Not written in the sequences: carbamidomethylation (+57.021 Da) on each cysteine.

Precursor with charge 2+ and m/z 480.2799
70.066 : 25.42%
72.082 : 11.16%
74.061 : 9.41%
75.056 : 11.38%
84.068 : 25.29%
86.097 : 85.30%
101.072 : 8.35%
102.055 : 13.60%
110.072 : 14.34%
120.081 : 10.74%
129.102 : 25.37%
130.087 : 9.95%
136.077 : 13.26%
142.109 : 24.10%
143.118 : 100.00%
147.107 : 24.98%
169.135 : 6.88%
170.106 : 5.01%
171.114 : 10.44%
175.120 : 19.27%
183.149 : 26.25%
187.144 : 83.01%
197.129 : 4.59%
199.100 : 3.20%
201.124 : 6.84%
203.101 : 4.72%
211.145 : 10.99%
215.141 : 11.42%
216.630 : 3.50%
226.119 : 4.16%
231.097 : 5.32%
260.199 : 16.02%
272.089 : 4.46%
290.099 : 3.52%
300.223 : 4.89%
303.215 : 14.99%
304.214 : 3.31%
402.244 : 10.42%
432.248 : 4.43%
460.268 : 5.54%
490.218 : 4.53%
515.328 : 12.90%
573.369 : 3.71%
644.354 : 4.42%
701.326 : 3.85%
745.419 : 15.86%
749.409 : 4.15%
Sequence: TITEIGGLR
Match probability: 0.98
PTMs: none; Formula: C41H74N12O14; Precursor error: +0.5 ppm; Explained intensity: 36%; Cleavages seen: 4 of 8; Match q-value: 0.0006; Source protein: Phosphoenolpyruvate carboxylase (ppc, Q97QX6); Protein positions: 723-731; Observed mass: 958.545 Da; Residues the ladder does not order: T1-I2, T3-E4, G6-L8
What each peak is: a1 74.06, immonium L/I 86.10, immonium E 102.06, y1 175.12, a2 187.14, b2-H2O 197.13, b2 215.14, y4 402.24, y5 515.33, y7 745.42

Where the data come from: The material is from Streptococcus pneumoniae TIGR4. Purified 70S ribosomes were lysed in LDS buffer with nuclease. 20 µg of protein was run partway into a 10% Bis-Tris gel and Coomassie stained. Each lane was cut into three slices and digested with trypsin. LC-MS/MS on a Q Exactive HF. Experimental condition: strain: TIGR4; material: purified 70S ribosome; genotype: wild type; extract: in-gel trypsin digest, three gel slices. Digestion protease: trypsin. Acquisition was done on Q Exactive HF.